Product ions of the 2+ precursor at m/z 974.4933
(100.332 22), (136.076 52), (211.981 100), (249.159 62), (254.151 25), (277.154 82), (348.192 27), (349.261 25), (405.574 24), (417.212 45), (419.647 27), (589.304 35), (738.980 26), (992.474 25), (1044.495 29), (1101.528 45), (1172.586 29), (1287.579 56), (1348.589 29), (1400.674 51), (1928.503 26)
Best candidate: YLASLLDAGNLNNQANEK
Confidence in the match: high, 90%
Calculated mass: 1946.9698 Da
Precursor mass error: +1.2 ppm
Cleavages seen: 8 of 17
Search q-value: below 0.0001
Taxon: Bacillus subtilis
Neutral mass: 1946.972 Da
Fragment ions: 136.076 [imm Y]; 249.159 [a2]; 277.154 [b2]; 348.192 [b3]; 417.212 [b4-H2O]; 589.304 [y5]; 1044.495 [y9]; 1101.528 [y10]; 1172.586 [y11]; 1287.579 [y12]; 1400.674 [y13]

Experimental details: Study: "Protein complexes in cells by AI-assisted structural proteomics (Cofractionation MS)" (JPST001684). The specimen is from Bacillus subtilis subsp. subtilis str. 168. Protein cleavage by trypsin. Acquisition was done on Q Exactive.